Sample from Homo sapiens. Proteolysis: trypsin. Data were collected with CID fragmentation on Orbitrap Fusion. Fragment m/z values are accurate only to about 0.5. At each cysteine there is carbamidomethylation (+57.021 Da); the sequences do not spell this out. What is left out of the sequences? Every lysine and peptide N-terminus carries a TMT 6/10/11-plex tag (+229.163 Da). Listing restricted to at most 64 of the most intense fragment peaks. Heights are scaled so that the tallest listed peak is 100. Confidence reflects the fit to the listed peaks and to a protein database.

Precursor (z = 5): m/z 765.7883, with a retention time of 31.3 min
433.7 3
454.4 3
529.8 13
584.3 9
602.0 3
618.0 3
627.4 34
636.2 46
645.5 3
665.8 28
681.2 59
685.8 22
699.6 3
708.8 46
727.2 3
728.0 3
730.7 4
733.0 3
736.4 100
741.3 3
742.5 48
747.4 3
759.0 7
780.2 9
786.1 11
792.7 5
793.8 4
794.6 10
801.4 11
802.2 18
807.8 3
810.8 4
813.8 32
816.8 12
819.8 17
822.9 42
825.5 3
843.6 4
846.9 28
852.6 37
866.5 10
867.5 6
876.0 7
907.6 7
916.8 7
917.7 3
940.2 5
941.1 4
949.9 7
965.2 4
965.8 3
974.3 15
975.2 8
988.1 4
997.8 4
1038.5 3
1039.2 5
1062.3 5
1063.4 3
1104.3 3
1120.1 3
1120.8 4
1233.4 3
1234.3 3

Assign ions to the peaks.
b11++ (681.2), b18+++ (742.5), b17+++ (708.8), b21+++ (852.6), b15+++ (627.4), b16+++ (665.8), b20+++ (819.8), y16++ (974.3), y13++ (801.4), b19+++ (786.1), y7+ (866.5), y7+ isotope (867.5), b15++ (940.2), b16++ (997.8), y18++ (1120.1)

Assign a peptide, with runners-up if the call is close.
GIELAVRPHSAPEYEDETMTVYQIPIHSEQR, probability 99%

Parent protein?
Zinc phosphodiesterase ELAC protein 2 (ELAC2, Q9BQ52), residues 160 to 190.

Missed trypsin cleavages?
None were missed.